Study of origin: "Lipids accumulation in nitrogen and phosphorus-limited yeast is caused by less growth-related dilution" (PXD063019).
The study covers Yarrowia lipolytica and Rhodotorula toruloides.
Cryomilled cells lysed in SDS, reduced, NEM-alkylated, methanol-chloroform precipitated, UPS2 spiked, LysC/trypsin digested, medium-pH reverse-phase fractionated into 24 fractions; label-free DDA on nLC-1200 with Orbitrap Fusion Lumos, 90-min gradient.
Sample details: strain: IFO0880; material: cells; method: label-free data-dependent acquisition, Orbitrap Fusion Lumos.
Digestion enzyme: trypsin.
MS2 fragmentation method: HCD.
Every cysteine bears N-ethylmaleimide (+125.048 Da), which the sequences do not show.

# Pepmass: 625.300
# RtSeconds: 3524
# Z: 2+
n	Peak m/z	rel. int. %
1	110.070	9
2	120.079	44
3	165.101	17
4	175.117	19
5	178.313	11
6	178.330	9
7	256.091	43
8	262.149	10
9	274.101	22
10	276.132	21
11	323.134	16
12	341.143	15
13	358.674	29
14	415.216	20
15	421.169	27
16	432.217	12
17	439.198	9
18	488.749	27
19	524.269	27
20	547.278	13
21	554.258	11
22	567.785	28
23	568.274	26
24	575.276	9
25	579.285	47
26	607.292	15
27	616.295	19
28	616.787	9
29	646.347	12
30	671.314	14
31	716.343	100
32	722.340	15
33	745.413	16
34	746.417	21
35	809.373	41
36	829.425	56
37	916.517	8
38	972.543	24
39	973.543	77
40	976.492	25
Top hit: DSAFLHFQER, near certain, 99%
Modified residues: none | Molecular formula: C56H80N16O17 | Calculated monoisotopic mass: 1248.5887 Da | Intensity explained: 61% | Termini: one end was not made by the enzyme
Labelled peaks: 110.070 -> Imm-H; 120.079 -> Imm-F; 175.117 -> y1; 256.091 -> b3-H2O; 274.101 -> b3; 276.132 -> internal-FQ; 358.674 -> y5²⁺; 415.216 -> y6²⁺; 421.169 -> b4; 432.217 -> y3; 488.749 -> y7²⁺; 524.269 -> y8²⁺; 567.785 -> y9²⁺; 579.285 -> y4; 616.295 -> parent-H2O²⁺; 616.787 -> parent-NH3²⁺; 671.314 -> b6; 716.343 -> y5; 829.425 -> y6; 976.492 -> y7